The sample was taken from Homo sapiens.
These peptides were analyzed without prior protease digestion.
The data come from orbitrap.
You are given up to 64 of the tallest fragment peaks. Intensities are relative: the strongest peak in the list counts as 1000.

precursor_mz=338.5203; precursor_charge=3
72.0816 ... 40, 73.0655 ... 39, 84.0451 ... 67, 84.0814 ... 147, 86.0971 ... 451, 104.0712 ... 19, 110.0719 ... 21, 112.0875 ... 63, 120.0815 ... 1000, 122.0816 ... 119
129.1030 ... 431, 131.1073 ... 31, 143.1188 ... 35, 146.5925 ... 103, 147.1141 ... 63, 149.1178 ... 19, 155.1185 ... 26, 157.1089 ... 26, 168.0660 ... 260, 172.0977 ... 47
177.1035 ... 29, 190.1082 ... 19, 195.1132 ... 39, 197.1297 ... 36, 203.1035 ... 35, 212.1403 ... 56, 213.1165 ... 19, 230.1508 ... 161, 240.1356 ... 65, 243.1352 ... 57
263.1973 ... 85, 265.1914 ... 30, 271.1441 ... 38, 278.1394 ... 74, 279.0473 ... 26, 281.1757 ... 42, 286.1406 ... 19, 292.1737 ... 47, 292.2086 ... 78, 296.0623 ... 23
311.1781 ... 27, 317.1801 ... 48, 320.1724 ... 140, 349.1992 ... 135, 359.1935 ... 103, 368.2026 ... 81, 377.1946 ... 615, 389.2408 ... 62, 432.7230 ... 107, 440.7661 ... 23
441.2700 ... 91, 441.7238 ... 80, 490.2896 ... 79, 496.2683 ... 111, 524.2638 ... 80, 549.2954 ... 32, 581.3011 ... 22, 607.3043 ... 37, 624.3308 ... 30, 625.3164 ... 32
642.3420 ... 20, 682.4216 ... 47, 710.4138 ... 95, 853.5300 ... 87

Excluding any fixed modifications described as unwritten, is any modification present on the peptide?
No.

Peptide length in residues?
8 residues.

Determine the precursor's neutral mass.
The value is 1012.539 Da, the product of (m/z − 1.00728) and 3.

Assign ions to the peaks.
389.2408 y3
490.2896 y4
320.1724 b2
377.1946 b3
524.2638 b4
625.3164 b5
441.7238 b7^2
243.1352 y2-H2O
607.3043 b5-H2O
368.2026 b6-H2O^2
432.7230 b7-H2O^2
349.1992 a3
496.2683 a4
212.1403 TK-H2O internal
230.1508 TK internal
359.1935 TKE internal
84.0451 imm E-H2O
84.0814 imm K-NH3
86.0971 imm L/I
112.0875 imm R-NH3
120.0815 imm F

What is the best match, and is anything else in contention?
RYGFTKEI
Certainty: 99%

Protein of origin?
Serine/threonine-protein phosphatase with EF-hands 1 (PPEF1, O14829), residues 242 to 249.

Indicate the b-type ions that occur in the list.
b2, b3, b4, b5 and b7.

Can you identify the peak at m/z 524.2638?
m/z 524.2638 is b4: the first 4 residues (RYGF), charge 1+.